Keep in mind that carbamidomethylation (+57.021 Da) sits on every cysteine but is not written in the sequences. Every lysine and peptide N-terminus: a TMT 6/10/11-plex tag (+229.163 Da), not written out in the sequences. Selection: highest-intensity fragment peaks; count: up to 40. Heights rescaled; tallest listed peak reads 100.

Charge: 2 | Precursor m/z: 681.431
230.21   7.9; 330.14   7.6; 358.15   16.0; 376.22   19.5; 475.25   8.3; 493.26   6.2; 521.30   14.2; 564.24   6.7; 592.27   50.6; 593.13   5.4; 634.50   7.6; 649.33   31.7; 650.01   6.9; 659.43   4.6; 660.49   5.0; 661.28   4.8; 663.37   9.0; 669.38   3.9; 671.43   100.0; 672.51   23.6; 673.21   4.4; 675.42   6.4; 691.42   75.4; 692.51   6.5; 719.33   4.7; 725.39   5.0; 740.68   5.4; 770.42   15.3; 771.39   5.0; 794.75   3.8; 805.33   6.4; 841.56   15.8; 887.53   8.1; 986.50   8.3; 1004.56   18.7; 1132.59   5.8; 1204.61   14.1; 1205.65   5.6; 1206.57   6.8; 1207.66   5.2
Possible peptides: {"QYAVPVVK": 0.99}
Calculated mass: 1360.8484 Da
Share of listed intensity explained: 69%
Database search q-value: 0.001
Neutral mass: 1360.847 Da
Residues whose order the peaks leave open: P5-V6
Marked peaks: a1 330.14, b1 358.15, y1 376.22, y2 475.25, a2 493.26, b2 521.30, a3 564.24, b3 592.27, b3 13C 593.13, a4 663.37, y4 671.43, b4 691.42, b4 13C 692.51, y5 or b5-H2O 770.42, y6 841.56, b6 887.53, b7 986.50, y7 1004.56

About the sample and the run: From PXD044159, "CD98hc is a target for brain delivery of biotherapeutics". Species of origin: Homo sapiens. Proteins were proteolysed with trypsin. Recorded with CID fragmentation (instrument: Orbitrap Fusion). The fragment scans are low resolution (about ±0.5 m/z).